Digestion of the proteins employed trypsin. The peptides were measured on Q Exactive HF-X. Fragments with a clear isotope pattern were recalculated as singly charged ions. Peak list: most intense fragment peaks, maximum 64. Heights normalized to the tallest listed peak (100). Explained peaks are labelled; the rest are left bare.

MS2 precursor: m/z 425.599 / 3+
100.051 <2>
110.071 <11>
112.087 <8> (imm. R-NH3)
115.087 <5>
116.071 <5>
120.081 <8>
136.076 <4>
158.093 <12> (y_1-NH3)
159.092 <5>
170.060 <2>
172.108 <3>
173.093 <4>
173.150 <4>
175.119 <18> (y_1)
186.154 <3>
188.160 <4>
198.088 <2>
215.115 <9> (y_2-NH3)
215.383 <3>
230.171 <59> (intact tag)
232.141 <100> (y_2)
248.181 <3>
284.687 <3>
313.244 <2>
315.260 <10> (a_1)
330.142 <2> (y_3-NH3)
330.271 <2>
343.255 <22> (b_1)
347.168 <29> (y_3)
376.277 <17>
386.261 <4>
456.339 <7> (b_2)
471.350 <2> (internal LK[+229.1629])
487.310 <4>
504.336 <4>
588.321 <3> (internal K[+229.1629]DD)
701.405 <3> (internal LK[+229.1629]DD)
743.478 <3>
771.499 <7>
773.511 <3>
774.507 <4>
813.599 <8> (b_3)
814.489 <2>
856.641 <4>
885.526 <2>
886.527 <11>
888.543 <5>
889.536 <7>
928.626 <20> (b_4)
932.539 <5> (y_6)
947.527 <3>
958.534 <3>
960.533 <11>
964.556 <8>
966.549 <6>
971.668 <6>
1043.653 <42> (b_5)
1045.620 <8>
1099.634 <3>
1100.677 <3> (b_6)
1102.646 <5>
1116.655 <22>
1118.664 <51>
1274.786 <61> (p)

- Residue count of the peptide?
  The peptide has 7 residues.

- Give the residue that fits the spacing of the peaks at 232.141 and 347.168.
  The gap equals 115.027 and corresponds to aspartate (D), which has a residue mass of 115.027.

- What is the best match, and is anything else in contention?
  [+229.1629]-LLK[+229.1629]DDGR (firm, 99%)

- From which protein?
  Lysosomal alpha-mannosidase (MAN2B1, O00754), residues 817 to 823.

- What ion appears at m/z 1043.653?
  At m/z 1043.653: b_5, corresponding to the first 5 residues (LLKDD), charge 1+.